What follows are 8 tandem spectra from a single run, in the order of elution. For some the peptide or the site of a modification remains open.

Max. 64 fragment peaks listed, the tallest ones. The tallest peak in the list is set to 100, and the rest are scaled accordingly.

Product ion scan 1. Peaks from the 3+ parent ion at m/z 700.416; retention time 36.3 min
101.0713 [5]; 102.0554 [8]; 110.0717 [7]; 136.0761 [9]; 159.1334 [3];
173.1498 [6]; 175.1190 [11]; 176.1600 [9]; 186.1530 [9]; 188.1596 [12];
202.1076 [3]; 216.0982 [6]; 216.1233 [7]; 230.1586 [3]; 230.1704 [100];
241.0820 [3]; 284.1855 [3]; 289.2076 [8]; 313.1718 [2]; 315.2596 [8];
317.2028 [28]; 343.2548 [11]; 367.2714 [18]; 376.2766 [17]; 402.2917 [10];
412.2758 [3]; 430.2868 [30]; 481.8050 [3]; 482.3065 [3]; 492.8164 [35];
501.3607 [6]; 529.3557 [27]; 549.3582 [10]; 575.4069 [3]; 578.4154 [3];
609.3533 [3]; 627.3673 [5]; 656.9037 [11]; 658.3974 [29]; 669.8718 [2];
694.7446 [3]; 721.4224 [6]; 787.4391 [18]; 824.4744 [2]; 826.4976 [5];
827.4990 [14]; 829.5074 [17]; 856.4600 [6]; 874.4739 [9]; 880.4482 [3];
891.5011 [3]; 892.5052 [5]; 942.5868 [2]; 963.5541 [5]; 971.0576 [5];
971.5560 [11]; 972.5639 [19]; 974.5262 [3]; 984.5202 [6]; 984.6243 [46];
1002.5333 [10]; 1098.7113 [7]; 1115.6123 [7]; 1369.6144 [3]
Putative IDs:
- (tmt)-SLVEESQLPD(-h2o)GK(tmt)K(tmt) (confidence 85%)
- none of these (confidence 15%)
Modified residues: a TMT 6/10/11-plex tag on the N-terminus, dehydration on D10, a TMT 6/10/11-plex tag on K12 and a TMT 6/10/11-plex tag on K13
Calculated monoisotopic mass: 2098.2243 Da
Intensity explained: 67%
Species: Mus musculus
Residues whose order the peaks leave open: P9-G11
Ion assignments:
y1	376.2766
y2++	367.2714
y5	984.6243
y5++	492.8164
y6++	549.3582
y8++	656.9037
y9++	721.4224
b1	317.2028
b2	430.2868
b3	529.3557
b4	658.3974
b5	787.4391
b6	874.4739
b7	1002.5333
b8	1115.6123
b2-H2O	412.2758
b6-H2O	856.4600
b7-H2O	984.5202
a1	289.2076
a2	402.2917
a3	501.3607
parent-NH3+++	694.7446
internal SQ	216.0982
internal PD(-h2o)GK(tmt)	609.3533
Imm-Q	101.0713
Imm-E	102.0554
tag ion	230.1704

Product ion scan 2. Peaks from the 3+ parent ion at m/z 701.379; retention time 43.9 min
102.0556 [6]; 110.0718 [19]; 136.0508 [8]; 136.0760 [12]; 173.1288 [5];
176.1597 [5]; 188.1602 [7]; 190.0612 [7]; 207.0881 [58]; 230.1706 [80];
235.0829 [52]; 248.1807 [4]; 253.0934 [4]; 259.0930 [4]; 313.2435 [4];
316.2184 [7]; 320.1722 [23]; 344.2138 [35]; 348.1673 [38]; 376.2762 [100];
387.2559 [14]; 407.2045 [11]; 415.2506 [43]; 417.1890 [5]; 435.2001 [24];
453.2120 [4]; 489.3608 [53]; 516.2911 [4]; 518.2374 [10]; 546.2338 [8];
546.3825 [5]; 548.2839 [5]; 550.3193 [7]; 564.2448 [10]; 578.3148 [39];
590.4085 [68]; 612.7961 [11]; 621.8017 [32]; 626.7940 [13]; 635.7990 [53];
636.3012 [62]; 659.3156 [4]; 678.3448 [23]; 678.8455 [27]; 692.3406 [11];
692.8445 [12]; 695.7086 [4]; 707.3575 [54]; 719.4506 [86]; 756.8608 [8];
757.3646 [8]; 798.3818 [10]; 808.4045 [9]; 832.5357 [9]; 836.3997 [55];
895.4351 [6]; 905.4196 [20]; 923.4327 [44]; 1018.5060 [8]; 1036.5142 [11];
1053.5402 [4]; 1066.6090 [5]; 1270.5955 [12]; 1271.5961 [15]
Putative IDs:
- (tmt)-NAYEESLD(-h2o)HLETLK(tmt) (confidence 85%)
- none of these (confidence 15%)
Modified residues: a TMT 6/10/11-plex tag on the N-terminus, dehydration on D8 and a TMT 6/10/11-plex tag on K14
Calculated monoisotopic mass: 2101.1097 Da
Intensity explained: 84%
Species: Mus musculus
Residues whose order the peaks leave open: D8-H9
Ion assignments:
y1	376.2762
y2	489.3608
y3	590.4085
y4	719.4506
y5	832.5357
y7	1066.6090
b1	344.2138
b2	415.2506
b3	578.3148
b4	707.3575
b5	836.3997
b6	923.4327
b7	1036.5142
b9	1270.5955
b9++	635.7990
b10++	692.3406
b11++	756.8608
b6-H2O	905.4196
b7-H2O	1018.5060
b9-H2O++	626.7940
b12-H2O++	798.3818
a1	316.2184
a2	387.2559
a3	550.3193
a5	808.4045
a6	895.4351
parent-NH3+++	695.7086
internal D(-h2o)H-CO	207.0881
internal D(-h2o)H	235.0829
internal EE	259.0930
internal LD(-h2o)H	348.1673
internal SLD(-h2o)H	435.2001
Imm-E	102.0556
Imm-H	110.0718
Imm-Y	136.0760
tag ion	230.1706
b9++ isotope	636.3012
b10++ isotope	692.8445
b11++ isotope	757.3646
b9 isotope	1271.5961

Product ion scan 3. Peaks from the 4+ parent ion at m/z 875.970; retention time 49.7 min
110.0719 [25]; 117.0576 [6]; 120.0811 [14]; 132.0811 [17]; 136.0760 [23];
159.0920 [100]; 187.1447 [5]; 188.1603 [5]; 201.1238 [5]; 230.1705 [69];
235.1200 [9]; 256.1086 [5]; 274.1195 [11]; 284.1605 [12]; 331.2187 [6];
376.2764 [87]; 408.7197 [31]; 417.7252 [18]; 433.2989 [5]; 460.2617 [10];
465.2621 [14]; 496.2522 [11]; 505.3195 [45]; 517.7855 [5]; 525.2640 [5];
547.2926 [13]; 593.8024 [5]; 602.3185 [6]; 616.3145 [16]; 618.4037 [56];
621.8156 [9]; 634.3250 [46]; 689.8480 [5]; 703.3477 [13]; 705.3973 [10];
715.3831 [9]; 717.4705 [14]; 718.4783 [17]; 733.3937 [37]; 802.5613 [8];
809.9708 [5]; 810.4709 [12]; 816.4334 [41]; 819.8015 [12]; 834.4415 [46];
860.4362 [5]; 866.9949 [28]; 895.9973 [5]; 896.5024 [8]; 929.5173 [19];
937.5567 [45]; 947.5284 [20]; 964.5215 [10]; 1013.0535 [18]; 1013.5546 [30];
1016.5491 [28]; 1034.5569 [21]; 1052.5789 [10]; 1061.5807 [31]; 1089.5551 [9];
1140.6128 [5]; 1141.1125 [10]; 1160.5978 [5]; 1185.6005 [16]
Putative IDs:
- (tmt)-TESSVTLSWSAPPHGDRPVTIDGYVLEK(tmt) via the M+1 peak (confidence 99%)
Modified residues: a TMT 6/10/11-plex tag on the N-terminus and a TMT 6/10/11-plex tag on K28
Calculated monoisotopic mass: 3498.8400 Da
Intensity explained: 79%
Species: Mus musculus
Residues whose order the peaks leave open: S10-A11, G15-D16, R17-I21, G23-Y24
Ion assignments:
y1	376.2764
y2	505.3195
y3	618.4037
y4	717.4705
y6	937.5567
y7	1052.5789
y12++	809.9708
y14++	895.9973
y15++	964.5215
y16++	1013.0535
y17++	1061.5807
y19++	1140.6128
b1	331.2187
b2	460.2617
b3	547.2926
b4	634.3250
b5	733.3937
b6	834.4415
b7	947.5284
b8	1034.5569
y7-H2O++	517.7855
b4-H2O	616.3145
b5-H2O	715.3831
b6-H2O	816.4334
b7-H2O	929.5173
b8-H2O	1016.5491
a5	705.3973
internal VT	201.1238
internal PH	235.1200
internal SW-H2O	256.1086
internal SW	274.1195
Imm-H	110.0719
Imm-Y	136.0760
Imm-W	159.0920
tag ion	230.1705
y4 isotope	718.4783
y12++ isotope	810.4709
y14++ isotope	896.5024
y16++ isotope	1013.5546
y19++ isotope	1141.1125

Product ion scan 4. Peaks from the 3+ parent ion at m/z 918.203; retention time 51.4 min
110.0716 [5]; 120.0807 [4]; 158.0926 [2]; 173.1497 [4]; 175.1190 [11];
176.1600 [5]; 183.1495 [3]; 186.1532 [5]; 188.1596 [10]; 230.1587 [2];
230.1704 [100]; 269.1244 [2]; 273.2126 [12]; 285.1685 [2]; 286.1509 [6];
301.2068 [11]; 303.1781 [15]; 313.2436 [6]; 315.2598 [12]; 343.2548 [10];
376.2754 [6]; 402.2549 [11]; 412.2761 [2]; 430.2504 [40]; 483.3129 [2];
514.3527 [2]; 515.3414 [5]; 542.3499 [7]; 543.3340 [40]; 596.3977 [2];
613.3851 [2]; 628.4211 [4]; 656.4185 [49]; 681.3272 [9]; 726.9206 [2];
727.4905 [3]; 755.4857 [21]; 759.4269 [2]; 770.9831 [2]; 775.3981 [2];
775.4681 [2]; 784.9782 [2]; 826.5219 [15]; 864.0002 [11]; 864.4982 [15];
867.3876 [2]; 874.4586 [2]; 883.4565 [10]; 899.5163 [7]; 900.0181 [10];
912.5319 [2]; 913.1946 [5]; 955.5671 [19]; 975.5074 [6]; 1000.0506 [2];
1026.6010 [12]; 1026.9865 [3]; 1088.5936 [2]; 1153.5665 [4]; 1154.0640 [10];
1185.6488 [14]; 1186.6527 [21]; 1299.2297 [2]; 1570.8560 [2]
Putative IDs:
- (tmt)-AELLVAEAPSK(tmt)PITVTVE(me)EQR (confidence 45%)
- (tmt)-AELLVAEAPSK(tmt)PITVTVEE(me)QR (confidence 45%)
Species: Mus musculus
Ion assignments (first sequence):
y1	175.1190
y2	303.1781
y6	775.3981
y7	874.4586
y8	975.5074
y9	1088.5936
y10	1185.6488
y13++	864.0002
y14++	899.5163
b1	301.2068
b2	430.2504
b3	543.3340
b4	656.4185
b5	755.4857
b6	826.5219
b7	955.5671
b8	1026.6010
y1-NH3	158.0926
y2-H2O	285.1685
y2-NH3	286.1509
b11-H2O++	775.4681
a1	273.2126
a2	402.2549
a3	515.3414
a4	628.4211
a5	727.4905
parent-NH3+++	912.5319
internal PSK(tmt)	542.3499
internal APSK(tmt)	613.3851
tag ion	230.1704
y13++ isotope	864.4982
y14++ isotope	900.0181
y10 isotope	1186.6527

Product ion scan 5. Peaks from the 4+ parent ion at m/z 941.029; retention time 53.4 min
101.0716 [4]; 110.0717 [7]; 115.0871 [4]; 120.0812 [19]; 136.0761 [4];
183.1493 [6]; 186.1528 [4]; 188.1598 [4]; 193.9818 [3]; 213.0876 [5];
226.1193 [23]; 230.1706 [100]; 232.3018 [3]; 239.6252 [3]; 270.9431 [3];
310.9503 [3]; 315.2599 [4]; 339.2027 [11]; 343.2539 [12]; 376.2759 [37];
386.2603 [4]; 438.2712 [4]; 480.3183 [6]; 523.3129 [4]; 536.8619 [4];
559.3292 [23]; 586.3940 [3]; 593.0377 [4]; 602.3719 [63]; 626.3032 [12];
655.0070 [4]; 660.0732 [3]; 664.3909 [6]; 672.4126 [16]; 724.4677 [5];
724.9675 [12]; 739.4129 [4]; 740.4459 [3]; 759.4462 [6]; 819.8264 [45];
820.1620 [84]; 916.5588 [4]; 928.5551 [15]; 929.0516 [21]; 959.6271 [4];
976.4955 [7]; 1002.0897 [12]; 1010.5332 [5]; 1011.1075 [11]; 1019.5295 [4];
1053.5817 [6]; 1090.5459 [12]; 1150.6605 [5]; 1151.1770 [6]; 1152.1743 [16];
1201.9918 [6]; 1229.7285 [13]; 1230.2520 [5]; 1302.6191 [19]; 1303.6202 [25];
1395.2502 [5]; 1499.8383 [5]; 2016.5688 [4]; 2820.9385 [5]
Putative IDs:
- (tmt)-ISELSGC(cam)NPDPQIVPFRGDYLVLK(tmt)PEK(tmt) via the M+2 peak (confidence 95%)
- (tmt)-ISELSGC(cam)NPDPQ(deam)IVPFRGDYLVLK(tmt)PEK(tmt) via the M+1 peak (confidence 5%)
Modified residues: a TMT 6/10/11-plex tag on the N-terminus, carbamidomethylation on C7, a TMT 6/10/11-plex tag on K24 and a TMT 6/10/11-plex tag on K27
Calculated monoisotopic mass: 3758.0686 Da
Intensity explained: 69%
Species: Mus musculus
Residues whose order the peaks leave open: S2-E3, G6-C7, P9-D10, P11-D19, Y20-L21, P25-E26
Ion assignments (first sequence):
y1	376.2759
y3	602.3719
y4	959.6271
y4++	480.3183
y5++	536.8619
y6++	586.3940
y8++	724.4677
y17+++	819.8264
b1	343.2539
b3	559.3292
b4	672.4126
b5	759.4462
b7	976.4955
b8	1090.5459
b10	1302.6191
y13-NH3++	1002.0897
a1	315.2599
internal PQI	339.2027
internal PQIV	438.2712
Imm-Q	101.0716
Imm-F	120.0812
Imm-Y	136.0761
tag ion	230.1706
y8++ isotope	724.9675
y17+++ isotope	820.1620
b10 isotope	1303.6202

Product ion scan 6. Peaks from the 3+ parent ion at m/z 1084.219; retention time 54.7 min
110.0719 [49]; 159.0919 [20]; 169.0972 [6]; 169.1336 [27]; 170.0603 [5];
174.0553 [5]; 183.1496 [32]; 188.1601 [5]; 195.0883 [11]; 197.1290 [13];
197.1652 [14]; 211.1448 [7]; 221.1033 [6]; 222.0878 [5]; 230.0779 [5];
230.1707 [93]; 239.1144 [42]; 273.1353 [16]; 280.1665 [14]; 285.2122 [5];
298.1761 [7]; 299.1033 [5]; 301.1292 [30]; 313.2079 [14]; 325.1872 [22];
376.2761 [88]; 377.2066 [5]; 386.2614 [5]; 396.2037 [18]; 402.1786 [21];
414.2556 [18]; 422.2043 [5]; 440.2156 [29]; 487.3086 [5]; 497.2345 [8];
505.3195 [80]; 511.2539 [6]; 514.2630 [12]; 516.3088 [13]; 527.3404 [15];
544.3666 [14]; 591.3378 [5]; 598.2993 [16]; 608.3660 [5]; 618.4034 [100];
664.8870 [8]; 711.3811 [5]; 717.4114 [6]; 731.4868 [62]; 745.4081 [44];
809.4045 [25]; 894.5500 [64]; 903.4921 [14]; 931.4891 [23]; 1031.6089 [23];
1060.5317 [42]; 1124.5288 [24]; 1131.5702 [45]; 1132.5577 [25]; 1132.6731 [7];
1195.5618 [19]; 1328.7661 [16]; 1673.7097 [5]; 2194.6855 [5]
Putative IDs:
- (tmt)-M(ox)TLW(diox)WEAPLNDGC(cam)APVTHYIIEK(tmt) (confidence 90%)
Modified residues: a TMT 6/10/11-plex tag on the N-terminus, oxidation on M1, dioxidation on W4, carbamidomethylation on C13 and a TMT 6/10/11-plex tag on K23
Calculated monoisotopic mass: 3249.6244 Da
Intensity explained: 86%
Species: Mus musculus
Residues whose order the peaks leave open: T2-L3, W5-E6, P8-A14, P15-T17
Ion assignments:
y1	376.2761
y2	505.3195
y3	618.4034
y4	731.4868
y5	894.5500
y6	1031.6089
y6++	516.3088
y9	1328.7661
y9++	664.8870
b1	377.2066
b3	591.3378
b4	809.4045
b6	1124.5288
b7	1195.5618
y2-H2O	487.3086
b2-CH4SO	414.2556
b3-CH4SO	527.3404
b4-CH4SO	745.4081
b5-CH4SO	931.4891
b6-CH4SO	1060.5317
b7-CH4SO	1131.5702
internal AP	169.0972
internal PV-CO	169.1336
internal PL-CO	183.1496
internal PV	197.1290
internal PL	211.1448
internal TH-H2O	221.1033
internal ND	230.0779
internal TH	239.1144
internal HY-CO	273.1353
internal PVT-H2O	280.1665
internal PVT	298.1761
internal HY	301.1292
internal PLN	325.1872
internal THY	402.1786
internal PLND	440.2156
internal PLNDG	497.2345
internal PVTHY	598.2993
internal PVTHYI	711.3811
Imm-H	110.0719
Imm-W	159.0919
tag ion	230.1707

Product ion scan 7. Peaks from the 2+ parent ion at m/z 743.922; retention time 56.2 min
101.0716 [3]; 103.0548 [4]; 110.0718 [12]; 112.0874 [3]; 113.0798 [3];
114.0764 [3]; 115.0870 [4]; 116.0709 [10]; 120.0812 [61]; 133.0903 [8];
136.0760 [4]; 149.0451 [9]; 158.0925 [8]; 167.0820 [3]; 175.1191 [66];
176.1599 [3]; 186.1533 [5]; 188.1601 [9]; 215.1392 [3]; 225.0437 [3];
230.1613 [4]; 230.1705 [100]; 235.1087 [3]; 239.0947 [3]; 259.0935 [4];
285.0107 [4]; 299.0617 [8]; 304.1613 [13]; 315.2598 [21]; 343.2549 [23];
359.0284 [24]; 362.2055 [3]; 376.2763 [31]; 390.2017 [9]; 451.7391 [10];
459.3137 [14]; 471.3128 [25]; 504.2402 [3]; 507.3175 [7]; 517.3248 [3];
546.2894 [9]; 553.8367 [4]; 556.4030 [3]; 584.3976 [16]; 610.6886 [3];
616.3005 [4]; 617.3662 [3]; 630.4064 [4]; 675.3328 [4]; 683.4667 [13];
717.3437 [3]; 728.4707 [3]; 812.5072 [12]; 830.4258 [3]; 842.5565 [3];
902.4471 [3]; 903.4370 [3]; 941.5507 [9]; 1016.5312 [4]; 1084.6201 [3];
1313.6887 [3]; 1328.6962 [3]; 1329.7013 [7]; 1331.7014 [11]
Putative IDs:
- (tmt)-IQLVEEE(me)LDR (confidence 60%)
- (tmt)-IQLVEEELD(me)R (confidence 30%)
Ion assignments (first sequence):
y1	175.1191
y4	546.2894
y5	675.3328
y7	903.4370
y8	1016.5312
b1	343.2549
b2	471.3128
b3	584.3976
b4	683.4667
b5	812.5072
b6	941.5507
b7	1084.6201
y1-NH3	158.0925
a1	315.2598
a3	556.4030
Imm-Q	101.0716
Imm-R-NH3	112.0874
tag ion	230.1705

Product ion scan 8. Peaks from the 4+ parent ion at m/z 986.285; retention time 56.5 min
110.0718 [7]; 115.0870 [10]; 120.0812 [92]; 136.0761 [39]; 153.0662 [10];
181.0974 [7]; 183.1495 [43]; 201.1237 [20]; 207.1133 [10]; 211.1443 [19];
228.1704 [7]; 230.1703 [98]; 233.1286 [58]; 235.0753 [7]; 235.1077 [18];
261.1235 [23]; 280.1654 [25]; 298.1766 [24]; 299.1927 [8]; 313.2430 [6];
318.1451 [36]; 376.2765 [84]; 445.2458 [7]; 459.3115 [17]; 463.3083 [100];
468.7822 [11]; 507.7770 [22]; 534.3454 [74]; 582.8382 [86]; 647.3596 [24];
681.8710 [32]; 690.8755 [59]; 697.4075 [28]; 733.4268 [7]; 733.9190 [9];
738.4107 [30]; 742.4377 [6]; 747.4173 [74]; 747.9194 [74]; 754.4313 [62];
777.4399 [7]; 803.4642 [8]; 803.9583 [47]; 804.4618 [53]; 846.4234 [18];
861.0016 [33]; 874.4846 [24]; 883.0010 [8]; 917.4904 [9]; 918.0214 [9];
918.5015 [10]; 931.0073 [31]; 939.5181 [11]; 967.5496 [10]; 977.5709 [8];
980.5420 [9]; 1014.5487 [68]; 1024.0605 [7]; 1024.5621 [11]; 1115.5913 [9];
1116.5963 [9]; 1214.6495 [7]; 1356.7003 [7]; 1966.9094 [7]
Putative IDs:
- (tmt)-YK(tmt)GELDESLLRGGVSM(ox)PLSFAVTPYGYASK(tmt) via the M+3 peak (confidence 90%)
- (tmt)-YK(tmt)GELDESLLRGGVSMP(ox)LSFAVTPYGYASK(tmt) via the M+3 peak (confidence 10%)
Modified residues: a TMT 6/10/11-plex tag on the N-terminus, a TMT 6/10/11-plex tag on K2, oxidation on M16 and a TMT 6/10/11-plex tag on K30
Calculated monoisotopic mass: 3938.1108 Da
Intensity explained: 83%
Species: Mus musculus
Residues whose order the peaks leave open: Y1-E4, L5-D6, R11-V22
Ion assignments (first sequence):
y1	376.2765
y2	463.3083
y3	534.3454
y4	697.4075
y5	754.4313
y6	917.4904
y7	1014.5487
y7++	507.7770
y8	1115.5913
b4++	468.7822
b6++	582.8382
b7++	647.3596
b8++	690.8755
b9++	747.4173
b10++	803.9583
b8-H2O++	681.8710
b9-H2O++	738.4107
internal PL-CO	183.1495
internal SL	201.1237
internal SF-CO	207.1133
internal PL	211.1443
internal PY-CO	233.1286
internal SM(ox)	235.0753
internal SF	235.1077
internal PY	261.1235
internal PLS-H2O	280.1654
internal PLS	298.1766
internal PYG	318.1451
internal PLSF	445.2458
Imm-F	120.0812
Imm-Y	136.0761
tag ion	230.1703
b9++ isotope	747.9194
b10++ isotope	804.4618
y6 isotope	918.5015
y8 isotope	1116.5963

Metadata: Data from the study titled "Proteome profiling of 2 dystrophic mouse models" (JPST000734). Origin (species): Mus musculus. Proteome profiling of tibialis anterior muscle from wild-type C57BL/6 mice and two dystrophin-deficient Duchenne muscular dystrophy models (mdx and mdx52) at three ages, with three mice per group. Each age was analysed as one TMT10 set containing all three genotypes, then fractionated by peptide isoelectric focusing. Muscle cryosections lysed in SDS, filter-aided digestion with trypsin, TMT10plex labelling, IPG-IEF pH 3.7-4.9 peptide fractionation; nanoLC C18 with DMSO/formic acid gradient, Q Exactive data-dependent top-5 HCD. Sample details: strain: C57BL/6 background; material: tibialis anterior muscle; health: mixed: healthy and Duchenne muscular dystrophy models; time: 80 weeks of age; multiplexed genotypes: wild type, mdx, mdx52 (3 mice each); fraction: IEF fraction 64. Peptides were generated by digestion with trypsin. Instrument = Q Exactive; fragmentation = HCD.